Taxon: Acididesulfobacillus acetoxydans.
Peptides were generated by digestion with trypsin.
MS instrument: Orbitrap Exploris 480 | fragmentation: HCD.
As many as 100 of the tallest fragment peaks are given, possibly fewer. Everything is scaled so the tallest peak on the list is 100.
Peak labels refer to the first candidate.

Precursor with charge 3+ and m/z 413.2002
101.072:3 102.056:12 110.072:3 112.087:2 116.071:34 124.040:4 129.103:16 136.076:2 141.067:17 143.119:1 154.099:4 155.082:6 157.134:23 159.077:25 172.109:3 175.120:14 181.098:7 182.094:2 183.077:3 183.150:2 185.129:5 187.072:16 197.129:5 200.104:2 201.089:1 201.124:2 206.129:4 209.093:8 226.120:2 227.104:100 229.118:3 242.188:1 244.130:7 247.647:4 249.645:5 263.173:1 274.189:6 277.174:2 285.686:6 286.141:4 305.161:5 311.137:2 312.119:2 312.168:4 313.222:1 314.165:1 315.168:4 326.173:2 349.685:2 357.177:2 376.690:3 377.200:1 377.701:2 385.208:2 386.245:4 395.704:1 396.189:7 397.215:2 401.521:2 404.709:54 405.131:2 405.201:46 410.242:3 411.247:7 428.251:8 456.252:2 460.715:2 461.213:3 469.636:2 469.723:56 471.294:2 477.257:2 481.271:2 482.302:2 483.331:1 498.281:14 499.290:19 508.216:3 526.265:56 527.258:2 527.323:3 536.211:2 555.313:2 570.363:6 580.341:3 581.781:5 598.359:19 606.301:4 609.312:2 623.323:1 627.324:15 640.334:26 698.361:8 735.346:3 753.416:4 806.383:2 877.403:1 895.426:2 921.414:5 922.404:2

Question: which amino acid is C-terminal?
It is arginine (R).

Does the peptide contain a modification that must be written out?
None to report.

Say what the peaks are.
102.056 = imm E; 112.087 = imm R-NH3; 136.076 = imm Y; 159.077 = a2; 175.120 = y1; 187.072 = b2; 247.647 = y3^2+; 312.168 = y4^2+; 376.690 = y5^2+; 460.715 = y7-H2O^2+; 461.213 = y7-NH3^2+; 469.723 = y7^2+; 477.257 = y3-NH3; 526.265 = y8^2+; 581.781 = y9-H2O^2+; 606.301 = y4-NH3; 735.346 = y5-NH3; 806.383 = y6-NH3; 921.414 = y7-NH3

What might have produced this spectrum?
GEIDAEEYRR - high

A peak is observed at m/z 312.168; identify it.
It is y4^2+ at m/z 312.168: the last 4 residues (EYRR), charge 2+.

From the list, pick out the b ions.
b2.

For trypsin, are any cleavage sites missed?
1, namely after R9.